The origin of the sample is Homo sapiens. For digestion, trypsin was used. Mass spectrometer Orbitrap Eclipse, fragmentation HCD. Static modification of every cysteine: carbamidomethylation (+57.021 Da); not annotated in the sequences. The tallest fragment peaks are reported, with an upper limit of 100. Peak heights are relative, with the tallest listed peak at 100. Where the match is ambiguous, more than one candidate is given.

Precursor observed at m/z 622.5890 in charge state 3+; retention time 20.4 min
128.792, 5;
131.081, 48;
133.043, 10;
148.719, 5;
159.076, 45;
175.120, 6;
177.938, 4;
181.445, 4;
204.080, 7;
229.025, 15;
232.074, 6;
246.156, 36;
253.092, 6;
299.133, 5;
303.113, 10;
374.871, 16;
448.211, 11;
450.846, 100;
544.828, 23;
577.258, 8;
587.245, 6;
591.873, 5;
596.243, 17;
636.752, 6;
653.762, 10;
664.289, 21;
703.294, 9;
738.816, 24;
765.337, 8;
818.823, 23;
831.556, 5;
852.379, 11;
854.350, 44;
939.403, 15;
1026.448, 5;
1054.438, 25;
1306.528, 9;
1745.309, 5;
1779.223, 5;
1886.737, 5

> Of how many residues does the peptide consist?
A total of 18 residues.

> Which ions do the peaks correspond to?
a2 = 131.081, imm C(cam) = 133.043, b2 = 159.076, y1 = 175.120, internal AC-CO = 204.080, internal AC = 232.074, y2 = 246.156, internal DH = 253.092, internal AAC = 303.113, y4 = 448.211, y5 = 577.258, y11-H2O^2 = 587.245, y11^2 = 596.243, y12^2 = 653.762, y6 = 664.289, y13^2 = 703.294, y14^2 = 738.816, y7 = 765.337, y15^2 = 818.823, y8 = 852.379, y16^2 = 854.350, y9 = 939.403, y10 = 1054.438, y12 = 1306.528

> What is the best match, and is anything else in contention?
SAACAVDHDSSTSESDAR - 99%

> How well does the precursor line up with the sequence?
Calc. m/z 622.5904, error -2.2 ppm.

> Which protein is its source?
Isoform 2 of Ephexin-1 (NGEF, Q8N5V2-2), residues 9 to 26.

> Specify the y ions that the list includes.
y1, y2, y4, y5, y6, y7, y8, y9, y10, y11, y12, y13, y14, y15 and y16.

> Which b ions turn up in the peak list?
b2.